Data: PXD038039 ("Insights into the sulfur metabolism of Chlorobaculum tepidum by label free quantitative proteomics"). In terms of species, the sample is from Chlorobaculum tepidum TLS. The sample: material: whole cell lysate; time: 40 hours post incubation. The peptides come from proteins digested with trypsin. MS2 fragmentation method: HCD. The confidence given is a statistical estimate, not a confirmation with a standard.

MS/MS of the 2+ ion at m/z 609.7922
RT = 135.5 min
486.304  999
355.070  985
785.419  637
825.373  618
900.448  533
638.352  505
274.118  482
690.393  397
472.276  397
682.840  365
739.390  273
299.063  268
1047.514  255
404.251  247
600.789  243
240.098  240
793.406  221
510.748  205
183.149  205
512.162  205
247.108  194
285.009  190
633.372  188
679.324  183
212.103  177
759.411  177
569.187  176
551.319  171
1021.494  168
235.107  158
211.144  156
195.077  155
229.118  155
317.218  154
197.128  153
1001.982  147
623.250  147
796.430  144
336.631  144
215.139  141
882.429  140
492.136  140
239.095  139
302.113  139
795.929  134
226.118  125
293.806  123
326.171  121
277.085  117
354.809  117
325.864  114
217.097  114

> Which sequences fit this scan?
GNFDFSFSGLK - 0.99

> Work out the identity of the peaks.
302.113  b3-17
317.218  y3
404.251  y4
551.319  y5
600.789  prec-18^2+
638.352  y6
785.419  y7
882.429  y8-18
900.448  y8
1047.514  y9

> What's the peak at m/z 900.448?
m/z 900.448 = y8; the last 8 residues (DFSFSGLK), charge 1+.

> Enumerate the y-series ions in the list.
y3, y4, y5, y6, y7, y8 and y9.

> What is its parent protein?
tRNA N6-adenosine threonylcarbamoyltransferase (tsaD, Q8KGA4), residues 215 to 225.

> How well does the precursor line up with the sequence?
Since the calculated m/z is 609.7931, the error works out to -1.5 ppm.